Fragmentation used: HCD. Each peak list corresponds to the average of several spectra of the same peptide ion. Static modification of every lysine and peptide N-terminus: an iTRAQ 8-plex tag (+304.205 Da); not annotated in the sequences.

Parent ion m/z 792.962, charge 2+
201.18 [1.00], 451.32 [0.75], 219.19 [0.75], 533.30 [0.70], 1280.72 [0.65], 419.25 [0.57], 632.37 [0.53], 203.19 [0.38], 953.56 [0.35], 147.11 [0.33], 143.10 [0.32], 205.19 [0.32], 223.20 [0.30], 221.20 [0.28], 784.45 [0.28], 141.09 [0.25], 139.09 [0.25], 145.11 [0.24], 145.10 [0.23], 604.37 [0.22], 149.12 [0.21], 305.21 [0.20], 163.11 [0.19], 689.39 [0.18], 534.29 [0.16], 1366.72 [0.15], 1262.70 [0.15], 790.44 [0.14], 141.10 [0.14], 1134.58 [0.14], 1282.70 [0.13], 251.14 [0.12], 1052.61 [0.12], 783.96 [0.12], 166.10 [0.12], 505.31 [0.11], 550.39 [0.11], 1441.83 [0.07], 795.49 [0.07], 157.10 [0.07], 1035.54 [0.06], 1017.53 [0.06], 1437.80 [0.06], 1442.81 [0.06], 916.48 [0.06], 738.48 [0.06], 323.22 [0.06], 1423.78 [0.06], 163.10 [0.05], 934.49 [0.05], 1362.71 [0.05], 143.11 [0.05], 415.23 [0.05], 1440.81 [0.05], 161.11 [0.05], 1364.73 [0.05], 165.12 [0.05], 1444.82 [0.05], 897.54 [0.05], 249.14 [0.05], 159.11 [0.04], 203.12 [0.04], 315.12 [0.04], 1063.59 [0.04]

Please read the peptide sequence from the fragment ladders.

The neutral mass of the precursor (m/z 792.962, 2+) is 1583.909 Da.

y series, read from the C-terminus, starting from water plus a proton (19.018):
y1 451.32: +432.30 = K(+304.21)
y2 550.39: +99.07 = V
y? 795.49: +245.10 = a gap that fits M + N (order open)
y? 953.56: +158.07 = a gap that fits A + S, or G + T (order open)
Subtracting the last y ion from MH+: 631.36 = unidentified residues

b series (read from the N-terminus; start 1.007, a proton):
b1 419.25: +418.24 = N with the terminal +304.21
b2 533.30: +114.05 = N
b3 632.37: +99.07 = V
b4 689.39: +57.02 = G
b5 790.44: +101.05 = T
b7 934.49: +144.05 = a gap that fits G + S (order open)
b8 1035.54: +101.05 = T
Between the last b ion and the whole peptide (MH+ - H2O): 531.37 = a gap that fits K(+304.21) + V (order open)

Putting the steps together: NNVGT[144.05]TVK. This is not a full sequence.

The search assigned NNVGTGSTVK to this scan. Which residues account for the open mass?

The gap of 144.05 is GS, calculated 144.053.
Whole peptide: calculated 1583.909 Da, measured 1583.909.

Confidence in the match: 99%
Ion assignments:
451.32 → y1
550.39 → y2
795.49 → y5
953.56 → y7
419.25 → b1
533.30 → b2
632.37 → b3
689.39 → b4
790.44 → b5
934.49 → b7
1035.54 → b8
916.48 → b7-H2O
1017.53 → b8-H2O
505.31 → a2
604.37 → a3
783.96 → parent-H2O(2+)
784.45 → parent-NH3(2+)
305.21 → intact tag
534.29 → b2 isotope